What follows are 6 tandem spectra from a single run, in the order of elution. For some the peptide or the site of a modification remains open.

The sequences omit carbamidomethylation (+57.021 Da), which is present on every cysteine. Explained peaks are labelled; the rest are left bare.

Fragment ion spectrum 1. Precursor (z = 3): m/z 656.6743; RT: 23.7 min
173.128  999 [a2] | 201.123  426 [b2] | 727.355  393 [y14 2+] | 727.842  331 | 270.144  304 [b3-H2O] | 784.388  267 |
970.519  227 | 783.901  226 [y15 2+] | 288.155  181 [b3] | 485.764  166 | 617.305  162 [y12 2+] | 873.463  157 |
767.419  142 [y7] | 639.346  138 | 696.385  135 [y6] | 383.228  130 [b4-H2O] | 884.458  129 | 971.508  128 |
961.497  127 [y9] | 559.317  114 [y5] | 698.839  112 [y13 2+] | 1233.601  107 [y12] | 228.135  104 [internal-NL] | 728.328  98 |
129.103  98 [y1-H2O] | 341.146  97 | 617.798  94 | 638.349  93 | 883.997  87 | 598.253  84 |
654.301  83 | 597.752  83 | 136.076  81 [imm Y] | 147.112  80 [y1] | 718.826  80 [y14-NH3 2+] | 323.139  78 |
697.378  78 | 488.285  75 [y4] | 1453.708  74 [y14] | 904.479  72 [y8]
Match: TVSIIGYGSQGHAHANNLK with an M+1 precursor
P(correct): 99%
Competing matches: n/a
Modified residues: none | Chemical formula: C85H135N27O27 | Share of listed intensity explained: 64% | Backbone bonds with an ion: 13 of 18 | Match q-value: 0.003

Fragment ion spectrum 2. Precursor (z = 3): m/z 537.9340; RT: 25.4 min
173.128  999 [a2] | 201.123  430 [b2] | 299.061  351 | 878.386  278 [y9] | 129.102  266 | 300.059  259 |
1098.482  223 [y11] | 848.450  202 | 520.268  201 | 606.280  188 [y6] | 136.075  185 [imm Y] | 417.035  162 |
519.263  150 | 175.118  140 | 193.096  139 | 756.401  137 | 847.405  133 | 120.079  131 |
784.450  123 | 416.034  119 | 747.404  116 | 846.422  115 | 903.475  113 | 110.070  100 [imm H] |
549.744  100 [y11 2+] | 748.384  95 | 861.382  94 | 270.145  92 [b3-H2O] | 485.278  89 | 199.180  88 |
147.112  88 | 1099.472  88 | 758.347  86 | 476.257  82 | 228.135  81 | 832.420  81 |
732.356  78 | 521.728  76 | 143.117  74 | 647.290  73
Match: TVSIIGYGSQGHAHAN
P(correct): 80%
Competing matches: n/a

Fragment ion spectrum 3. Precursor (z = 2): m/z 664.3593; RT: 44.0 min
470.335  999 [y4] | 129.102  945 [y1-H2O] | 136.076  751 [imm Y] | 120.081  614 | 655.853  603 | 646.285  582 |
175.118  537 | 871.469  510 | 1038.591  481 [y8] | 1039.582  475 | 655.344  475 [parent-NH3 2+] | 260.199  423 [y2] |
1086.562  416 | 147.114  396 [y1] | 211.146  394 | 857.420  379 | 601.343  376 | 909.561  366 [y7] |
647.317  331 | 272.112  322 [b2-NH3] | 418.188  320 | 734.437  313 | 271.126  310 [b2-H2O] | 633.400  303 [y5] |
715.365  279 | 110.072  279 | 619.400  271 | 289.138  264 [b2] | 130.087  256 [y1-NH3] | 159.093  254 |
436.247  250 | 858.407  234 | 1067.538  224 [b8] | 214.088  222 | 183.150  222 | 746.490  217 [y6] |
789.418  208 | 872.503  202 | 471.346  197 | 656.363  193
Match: CKEYLYPLIK with an M+1 precursor
P(correct): 99%
Competing matches: n/a
Modified residues: only the fixed ones | Chemical formula: C63H99N13O16S | Share of listed intensity explained: 44% | Backbone bonds with an ion: 7 of 9 | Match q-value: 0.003

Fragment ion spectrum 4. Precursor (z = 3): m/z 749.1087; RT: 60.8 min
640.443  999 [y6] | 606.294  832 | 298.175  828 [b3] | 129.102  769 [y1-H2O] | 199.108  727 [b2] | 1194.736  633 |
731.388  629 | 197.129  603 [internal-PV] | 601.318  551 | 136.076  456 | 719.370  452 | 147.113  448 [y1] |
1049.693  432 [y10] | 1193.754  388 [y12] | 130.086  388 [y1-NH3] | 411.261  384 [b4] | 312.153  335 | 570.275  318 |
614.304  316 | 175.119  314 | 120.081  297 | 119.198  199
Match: TPVIGNNQGGLSGPAIKPVALLK with an M+1 precursor
P(correct): 90%
Competing matches: n/a
Modified residues: none | Chemical formula: C101H174N28O29 | Share of listed intensity explained: 53% | Backbone bonds with an ion: 7 of 22 | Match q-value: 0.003

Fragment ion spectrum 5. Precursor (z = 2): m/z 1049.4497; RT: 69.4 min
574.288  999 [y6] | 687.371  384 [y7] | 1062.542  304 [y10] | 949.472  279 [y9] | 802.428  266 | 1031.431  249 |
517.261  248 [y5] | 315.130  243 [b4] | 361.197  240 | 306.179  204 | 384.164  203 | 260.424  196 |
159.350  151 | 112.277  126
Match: AAGDVEDDDM[Oxidation]IFDIGPDSAK with an M+1 precursor
P(correct): 90%
Competing matches: n/a
Modified residues: oxidation on M10 | Chemical formula: C87H133N21O37S | Share of listed intensity explained: 60% | Backbone bonds with an ion: 6 of 19 | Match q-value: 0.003

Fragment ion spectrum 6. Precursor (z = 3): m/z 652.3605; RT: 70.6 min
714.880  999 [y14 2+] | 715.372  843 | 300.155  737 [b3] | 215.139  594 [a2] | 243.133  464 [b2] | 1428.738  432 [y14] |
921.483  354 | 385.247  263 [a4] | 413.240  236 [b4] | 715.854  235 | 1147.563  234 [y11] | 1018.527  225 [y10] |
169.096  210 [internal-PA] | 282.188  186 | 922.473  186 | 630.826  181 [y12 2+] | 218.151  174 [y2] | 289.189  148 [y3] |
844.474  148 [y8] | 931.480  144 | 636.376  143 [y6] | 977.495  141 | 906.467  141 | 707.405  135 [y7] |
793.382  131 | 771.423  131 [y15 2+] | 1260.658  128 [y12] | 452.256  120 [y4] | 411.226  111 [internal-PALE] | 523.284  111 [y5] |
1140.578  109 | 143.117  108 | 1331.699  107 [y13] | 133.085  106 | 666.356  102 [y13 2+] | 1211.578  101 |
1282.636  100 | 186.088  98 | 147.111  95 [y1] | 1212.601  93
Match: IEGIIPALESSHALAYAAK with an M+1 precursor
P(correct): 99%
Competing matches: n/a
Modified residues: none | Chemical formula: C89H144N22O27 | Share of listed intensity explained: 67% | Backbone bonds with an ion: 16 of 18 | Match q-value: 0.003

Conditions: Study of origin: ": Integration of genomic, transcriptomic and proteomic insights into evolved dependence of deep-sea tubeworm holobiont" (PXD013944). Experimental condition: organism: Paraescarpia echinospica with endosymbiont; material: trophosome; setting: deep-sea cold seep. The digesting enzyme was trypsin. Acquisition was done on LTQ Orbitrap.